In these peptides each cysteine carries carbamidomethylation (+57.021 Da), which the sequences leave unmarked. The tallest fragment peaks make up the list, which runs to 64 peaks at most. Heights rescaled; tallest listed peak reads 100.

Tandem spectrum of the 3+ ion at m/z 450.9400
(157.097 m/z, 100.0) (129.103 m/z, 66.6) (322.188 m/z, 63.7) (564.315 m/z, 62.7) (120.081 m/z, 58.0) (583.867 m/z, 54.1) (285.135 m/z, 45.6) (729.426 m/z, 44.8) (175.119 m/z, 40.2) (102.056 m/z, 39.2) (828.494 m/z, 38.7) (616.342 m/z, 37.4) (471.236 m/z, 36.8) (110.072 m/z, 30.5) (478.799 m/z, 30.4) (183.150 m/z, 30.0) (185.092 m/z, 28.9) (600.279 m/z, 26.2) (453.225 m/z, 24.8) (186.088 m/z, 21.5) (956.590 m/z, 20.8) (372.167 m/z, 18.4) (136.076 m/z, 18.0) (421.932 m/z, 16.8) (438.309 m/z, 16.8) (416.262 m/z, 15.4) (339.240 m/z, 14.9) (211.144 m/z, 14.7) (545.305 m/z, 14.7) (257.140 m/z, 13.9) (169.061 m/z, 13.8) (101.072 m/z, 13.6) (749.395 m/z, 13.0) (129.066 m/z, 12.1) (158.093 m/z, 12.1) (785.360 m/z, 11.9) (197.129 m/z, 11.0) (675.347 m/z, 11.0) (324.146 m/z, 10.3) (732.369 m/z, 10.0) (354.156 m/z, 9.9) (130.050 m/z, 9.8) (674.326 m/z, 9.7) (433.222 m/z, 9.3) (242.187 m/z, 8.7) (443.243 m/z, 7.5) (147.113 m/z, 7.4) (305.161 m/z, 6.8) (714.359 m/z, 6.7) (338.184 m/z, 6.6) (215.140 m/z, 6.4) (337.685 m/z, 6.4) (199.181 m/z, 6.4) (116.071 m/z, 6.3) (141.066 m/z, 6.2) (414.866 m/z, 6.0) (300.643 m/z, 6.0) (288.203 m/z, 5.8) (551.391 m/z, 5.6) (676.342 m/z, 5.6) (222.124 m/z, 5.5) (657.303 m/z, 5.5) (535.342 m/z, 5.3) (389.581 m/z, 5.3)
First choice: SPPLKVLAEQLR, probability 99%
Modified residues: none
Calculated monoisotopic mass: 1349.8031 Da
Precursor error: -3.6 ppm
Matched intensity: 42%
Bond coverage: 11 of 11
Protein match: RecQ-mediated genome instability protein 2 (RMI2, Q96E14)
Protein positions: 20-31
Observed mass: 1349.798 Da
Residues whose order the peaks leave open: none
What each peak is: 157.10 a2 | 583.87 y10++ | 729.43 y6 | 175.12 y1 | 102.06 imm. E | 828.49 y7 | 616.34 y5 | 478.80 y8++ | 185.09 b2 | 956.59 y8 | 421.93 y11+++ | 438.31 int. PLKV | 416.26 y3 | 339.24 int. PLK | 545.31 y4 | 101.07 imm. Q | 158.09 y1-NH3 | 288.20 y2 | 551.39 int. PLKVL | 535.34 y9++ | 389.58 y10+++

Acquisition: Sample origin: Homo sapiens. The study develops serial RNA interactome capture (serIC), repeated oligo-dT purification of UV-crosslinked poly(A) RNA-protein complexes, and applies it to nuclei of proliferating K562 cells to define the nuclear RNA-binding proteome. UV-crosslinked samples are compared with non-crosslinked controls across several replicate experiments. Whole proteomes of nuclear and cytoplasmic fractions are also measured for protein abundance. Protease used: trypsin. Frag. method: HCD.